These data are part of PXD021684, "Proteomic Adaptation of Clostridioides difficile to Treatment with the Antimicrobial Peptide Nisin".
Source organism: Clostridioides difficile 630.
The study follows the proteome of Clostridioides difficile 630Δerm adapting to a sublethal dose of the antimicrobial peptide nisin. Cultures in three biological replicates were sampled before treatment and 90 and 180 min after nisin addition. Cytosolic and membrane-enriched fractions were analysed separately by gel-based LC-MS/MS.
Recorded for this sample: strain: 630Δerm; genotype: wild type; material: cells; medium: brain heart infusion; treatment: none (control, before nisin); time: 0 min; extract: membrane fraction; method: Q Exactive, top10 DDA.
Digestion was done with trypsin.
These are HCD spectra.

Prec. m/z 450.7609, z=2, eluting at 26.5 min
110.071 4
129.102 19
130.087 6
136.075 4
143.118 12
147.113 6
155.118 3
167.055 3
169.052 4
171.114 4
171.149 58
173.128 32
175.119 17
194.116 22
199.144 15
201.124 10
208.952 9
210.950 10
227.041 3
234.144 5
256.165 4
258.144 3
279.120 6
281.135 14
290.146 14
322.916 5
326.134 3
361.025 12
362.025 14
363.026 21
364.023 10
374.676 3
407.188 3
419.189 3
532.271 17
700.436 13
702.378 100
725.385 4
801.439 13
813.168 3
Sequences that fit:
1) VVGILEDR | 99%
Calculated monoisotopic mass: 899.5076 Da | Intensity explained: 50% | Protein: ABC-type transport system, permease (CD630_03370, Q18D74) | Protein positions: 162-169 | Taxon: Clostridioides difficile | Stretches of unproven order: none
Fragment ions: 143.118 is internal GI-CO, 171.114 is internal GI, 171.149 is a2, 175.119 is y1, 199.144 is b2, 256.165 is b3, 290.146 is y2, 419.189 is y3, 532.271 is y4, 702.378 is y6, 801.439 is y7